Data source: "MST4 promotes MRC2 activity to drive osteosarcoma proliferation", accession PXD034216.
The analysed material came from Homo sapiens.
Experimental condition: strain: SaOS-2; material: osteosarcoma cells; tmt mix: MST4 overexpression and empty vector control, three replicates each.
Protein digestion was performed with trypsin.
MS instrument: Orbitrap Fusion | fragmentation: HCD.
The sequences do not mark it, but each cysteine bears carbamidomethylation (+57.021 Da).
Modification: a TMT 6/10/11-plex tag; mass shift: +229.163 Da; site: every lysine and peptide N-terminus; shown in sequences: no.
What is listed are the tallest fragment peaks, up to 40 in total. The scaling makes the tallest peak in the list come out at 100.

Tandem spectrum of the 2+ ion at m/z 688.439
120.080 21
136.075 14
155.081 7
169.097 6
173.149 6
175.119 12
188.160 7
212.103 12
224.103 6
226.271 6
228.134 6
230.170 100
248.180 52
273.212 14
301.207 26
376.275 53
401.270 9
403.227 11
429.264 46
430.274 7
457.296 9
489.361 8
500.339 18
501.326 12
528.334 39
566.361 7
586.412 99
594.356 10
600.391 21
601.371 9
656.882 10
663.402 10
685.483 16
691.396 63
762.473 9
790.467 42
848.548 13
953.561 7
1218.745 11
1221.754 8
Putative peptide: AQVYVPLK (confidence 0.99)
Modified residues: only the fixed ones; Chemical formula: C60[13C]8H112N12[15N]2O15; Calculated monoisotopic mass: 1374.8641 Da; Share of listed intensity explained: 69%; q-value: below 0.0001; Taxon: Homo sapiens; Neutral mass: 1374.863 Da
Explained peaks:
120.080 21 unassigned
136.075 14 imm Y
155.081 7 unassigned
169.097 6 unassigned
173.149 6 unassigned
175.119 12 unassigned
188.160 7 unassigned
212.103 12 unassigned
224.103 6 unassigned
226.271 6 unassigned
228.134 6 internal QV
230.170 100 cleaved tag
248.180 52 unassigned
273.212 14 a1
301.207 26 b1
376.275 53 y1
401.270 9 a2
403.227 11 unassigned
429.264 46 b2
430.274 7 unassigned
457.296 9 unassigned
489.361 8 y2
500.339 18 a3
501.326 12 unassigned
528.334 39 b3
566.361 7 unassigned
586.412 99 y3
594.356 10 unassigned
600.391 21 unassigned
601.371 9 unassigned
656.882 10 unassigned
663.402 10 a4
685.483 16 y4
691.396 63 b4
762.473 9 a5
790.467 42 b5
848.548 13 y5
953.561 7 unassigned
1218.745 11 unassigned
1221.754 8 unassigned